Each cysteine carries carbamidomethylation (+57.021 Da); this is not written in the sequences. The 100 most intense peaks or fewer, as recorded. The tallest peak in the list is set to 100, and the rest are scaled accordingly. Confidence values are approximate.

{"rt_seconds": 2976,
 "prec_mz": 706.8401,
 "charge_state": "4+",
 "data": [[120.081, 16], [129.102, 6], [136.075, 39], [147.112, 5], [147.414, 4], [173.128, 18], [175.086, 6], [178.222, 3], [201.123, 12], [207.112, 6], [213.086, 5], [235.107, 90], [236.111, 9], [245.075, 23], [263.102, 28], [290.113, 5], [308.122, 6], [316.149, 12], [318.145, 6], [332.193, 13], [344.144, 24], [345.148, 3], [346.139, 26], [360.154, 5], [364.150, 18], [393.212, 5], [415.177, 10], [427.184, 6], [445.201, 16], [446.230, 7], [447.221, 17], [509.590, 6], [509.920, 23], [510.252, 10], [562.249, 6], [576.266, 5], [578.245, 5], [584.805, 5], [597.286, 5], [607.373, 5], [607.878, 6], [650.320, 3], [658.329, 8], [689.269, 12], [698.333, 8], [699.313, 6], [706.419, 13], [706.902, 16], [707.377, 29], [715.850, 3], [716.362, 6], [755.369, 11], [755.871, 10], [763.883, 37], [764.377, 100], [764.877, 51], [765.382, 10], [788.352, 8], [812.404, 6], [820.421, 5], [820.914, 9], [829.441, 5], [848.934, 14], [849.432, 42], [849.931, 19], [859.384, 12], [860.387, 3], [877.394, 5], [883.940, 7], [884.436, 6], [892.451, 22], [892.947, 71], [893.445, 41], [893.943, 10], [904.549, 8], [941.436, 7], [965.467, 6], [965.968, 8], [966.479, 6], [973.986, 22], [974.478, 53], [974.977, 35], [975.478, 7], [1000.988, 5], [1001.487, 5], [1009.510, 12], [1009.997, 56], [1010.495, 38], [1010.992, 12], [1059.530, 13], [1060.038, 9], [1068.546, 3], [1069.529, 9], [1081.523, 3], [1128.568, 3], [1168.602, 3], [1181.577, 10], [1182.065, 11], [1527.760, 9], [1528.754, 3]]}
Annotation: 147.112 y1; 332.193 y3; 447.221 y4; 562.249 y5; 699.313 y6; 812.404 y7; 941.436 y8; 1069.529 y9; 1168.602 y10; 584.805 y10++; 658.329 y11++; 715.850 y12++; 1527.760 y13; 764.377 y13++; 509.920 y13+++; 820.914 y14++; 849.432 y15++; 892.947 y16++; 974.478 y17++; 1009.997 y18++; 1059.530 y19++; 1181.577 y21++; 263.102 b2; 364.150 b3; 578.245 b5; 877.394 b8; 129.102 y1-H2O; 755.369 y13-H2O++; 883.940 y16-H2O++; 965.467 y17-H2O++; 965.968 y17-NH3++; 1000.988 y18-H2O++; 346.139 b3-H2O; 689.269 b6-H2O; 788.352 b7-H2O; 859.384 b8-H2O; 235.107 a2; 173.128 int. TV-CO; 201.123 int. TV; 213.086 int. PD; 245.075 int. DE; 290.113 int. YSG-H2O; 308.122 int. YSG; 316.149 int. TVD; 344.144 int. VDE; 360.154 int. PDF; 415.177 int. DEVA; 445.201 int. TVDE; 716.362 int. PDFVKE; 120.081 imm. F; 136.075 imm. Y; 236.111 a2 isotope; 345.148 int. VDE isotope; 510.252 y13+++ isotope; 755.871 y13-H2O++ isotope; 764.877 y13++ isotope; 765.382 y13++ 2nd isotope; 849.931 y15++ isotope; 860.387 b8-H2O isotope; 884.436 y16-H2O++ isotope; 893.445 y16++ isotope; 893.943 y16++ 2nd isotope; 966.479 y17-NH3++ isotope; 974.977 y17++ isotope; 975.478 y17++ 2nd isotope; 1001.487 y18-H2O++ isotope; 1010.495 y18++ isotope; 1010.992 y18++ 2nd isotope; 1060.038 y19++ isotope; 1182.065 y21++ isotope; 1528.754 y13 isotope
Plausible peptides:
1. DFTVDEVAYSGLPDFVKELHDN[+0.9840]GQK, high
Mods: deamidation on N22 | Chemical formula: C126H186N30O44 | Calculated mass: 2823.3239 Da | Matched intensity: 82% | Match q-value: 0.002 | Measured neutral mass: 2823.331 Da | Stretches of unproven order: D1-F2, G23-Q24

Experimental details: Recorded with HCD fragmentation (instrument: Orbitrap Fusion ETD). Material: synthetic peptides.